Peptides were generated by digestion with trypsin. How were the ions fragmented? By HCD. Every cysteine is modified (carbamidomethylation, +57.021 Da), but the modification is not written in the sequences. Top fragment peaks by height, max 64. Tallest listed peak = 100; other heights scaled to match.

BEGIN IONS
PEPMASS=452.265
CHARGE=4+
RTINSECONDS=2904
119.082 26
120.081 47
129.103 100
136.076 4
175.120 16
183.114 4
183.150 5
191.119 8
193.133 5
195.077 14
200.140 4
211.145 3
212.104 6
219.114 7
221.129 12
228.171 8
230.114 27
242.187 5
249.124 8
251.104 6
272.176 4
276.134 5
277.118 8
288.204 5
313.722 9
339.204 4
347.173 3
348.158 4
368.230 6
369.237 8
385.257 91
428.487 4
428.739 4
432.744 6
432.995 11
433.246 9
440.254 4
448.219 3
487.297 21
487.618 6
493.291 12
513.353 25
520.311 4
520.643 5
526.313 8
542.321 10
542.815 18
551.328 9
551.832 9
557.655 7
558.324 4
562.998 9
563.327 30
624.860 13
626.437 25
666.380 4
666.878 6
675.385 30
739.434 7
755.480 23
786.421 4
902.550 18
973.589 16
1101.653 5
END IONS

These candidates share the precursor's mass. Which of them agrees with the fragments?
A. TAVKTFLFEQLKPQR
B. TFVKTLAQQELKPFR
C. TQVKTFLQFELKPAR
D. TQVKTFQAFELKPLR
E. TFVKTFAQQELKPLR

Answer: D, TQVKTFQAFELKPLR.

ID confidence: 0.99
Interpreted peaks: 120.081 immonium F, 175.120 y(1), 183.150 int(PL-CO), 191.119 int(AF-CO), 193.133 y(3)^2+, 211.145 int(PL), 212.104 b(2)-H2O, 219.114 int(AF), 221.129 int(TF-CO), 228.171 int(VK), 230.114 b(2), 242.187 int(LK), 249.124 int(TF), 276.134 int(FQ), 277.118 int(FE), 288.204 y(2), 313.722 y(5)^2+, 347.173 int(FQA), 348.158 int(AFE), 368.230 y(3)-NH3, 369.237 y(6)-H2O^2+, 385.257 y(3), 440.254 b(4)-NH3, 448.219 int(TFQA), 487.297 y(8)^2+, 493.291 y(12)^3+, 513.353 y(4), 526.313 y(13)^3+, 542.321 y(9)-H2O^2+, 542.815 y(9)-NH3^2+, 551.328 y(9)^2+, 551.832 y(9)^2+ M+1, 558.324 b(5), 624.860 y(10)^2+, 626.437 y(5), 666.380 y(11)-H2O^2+, 666.878 y(11)-NH3^2+, 675.385 y(11)^2+, 739.434 y(12)^2+, 755.480 y(6), 902.550 y(7), 973.589 y(8), 1101.653 y(9)